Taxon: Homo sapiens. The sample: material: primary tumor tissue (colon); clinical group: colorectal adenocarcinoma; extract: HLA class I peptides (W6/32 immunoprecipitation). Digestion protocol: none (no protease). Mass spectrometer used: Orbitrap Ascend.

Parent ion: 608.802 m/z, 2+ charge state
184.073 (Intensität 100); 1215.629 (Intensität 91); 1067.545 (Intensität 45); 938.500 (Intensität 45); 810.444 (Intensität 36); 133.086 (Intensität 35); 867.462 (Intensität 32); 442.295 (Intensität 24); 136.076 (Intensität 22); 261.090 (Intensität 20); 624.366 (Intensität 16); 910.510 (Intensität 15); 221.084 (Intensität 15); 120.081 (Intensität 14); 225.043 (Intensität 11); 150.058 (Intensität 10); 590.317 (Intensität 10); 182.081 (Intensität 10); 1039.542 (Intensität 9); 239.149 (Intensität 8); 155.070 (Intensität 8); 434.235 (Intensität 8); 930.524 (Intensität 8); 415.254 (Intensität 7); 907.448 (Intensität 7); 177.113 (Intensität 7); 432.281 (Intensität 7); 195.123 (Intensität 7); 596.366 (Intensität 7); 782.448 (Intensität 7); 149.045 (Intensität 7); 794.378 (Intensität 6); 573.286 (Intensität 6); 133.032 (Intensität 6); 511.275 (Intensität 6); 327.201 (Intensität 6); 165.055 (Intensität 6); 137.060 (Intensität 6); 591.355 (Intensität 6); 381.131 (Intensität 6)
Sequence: RPAWLWGAEM
Match probability: 0.99
PTMs: none
Formula: C57H81N15O13S
Matched intensity: 36%
Bond coverage: 6 of 9
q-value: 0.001
Neutral mass: 1215.589 Da
Matched peaks: 1067.545 -> b9 | 938.500 -> b8 | 810.444 -> b6 | 867.462 -> b7 | 261.090 -> y2-H2O | 624.366 -> b5 | 910.510 -> a8 | 150.058 -> y1 | 1039.542 -> a9 | 434.235 -> b7++ | 596.366 -> a5 | 782.448 -> a6 | 511.275 -> b4